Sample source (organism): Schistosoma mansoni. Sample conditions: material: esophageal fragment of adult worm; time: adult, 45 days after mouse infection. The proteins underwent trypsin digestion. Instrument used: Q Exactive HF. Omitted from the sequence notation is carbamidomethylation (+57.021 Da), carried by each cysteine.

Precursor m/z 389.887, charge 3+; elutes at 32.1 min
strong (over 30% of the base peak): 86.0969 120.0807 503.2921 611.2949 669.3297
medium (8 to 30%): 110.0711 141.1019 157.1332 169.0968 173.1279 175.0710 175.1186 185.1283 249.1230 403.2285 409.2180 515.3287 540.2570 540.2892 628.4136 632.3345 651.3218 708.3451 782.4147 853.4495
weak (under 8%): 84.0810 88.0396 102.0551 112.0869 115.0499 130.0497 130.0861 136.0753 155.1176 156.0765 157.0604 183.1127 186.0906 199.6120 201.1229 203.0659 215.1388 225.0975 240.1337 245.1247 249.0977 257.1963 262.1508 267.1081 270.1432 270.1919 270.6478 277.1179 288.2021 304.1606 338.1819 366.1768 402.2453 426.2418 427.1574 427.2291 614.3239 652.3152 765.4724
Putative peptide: LSDSHIIINR
Probability: 98%
Modifications: none; Bond coverage: 6 of 9; Precursor neutral mass: 1166.639 Da; Stretches of unproven order: L1-S2, D3-S4, I8-N9
Interpreted peaks:
175.12 → y1
402.25 → y3
515.33 → y4
628.41 → y5
765.47 → y6
201.12 → b2
183.11 → b2-H2O
173.13 → a2
338.18 → internal SHI
427.16 → internal SDSH
86.10 → imm(L/I)
88.04 → imm(D)
110.07 → imm(H)
112.09 → imm(R-NH3)
Looks chimeric with: DSIAIEHVER (3+, m/z 390.20): b2 203.07, y2 304.16, y3 403.23, y4 540.29, y5 669.33, y6 782.41, y7 853.45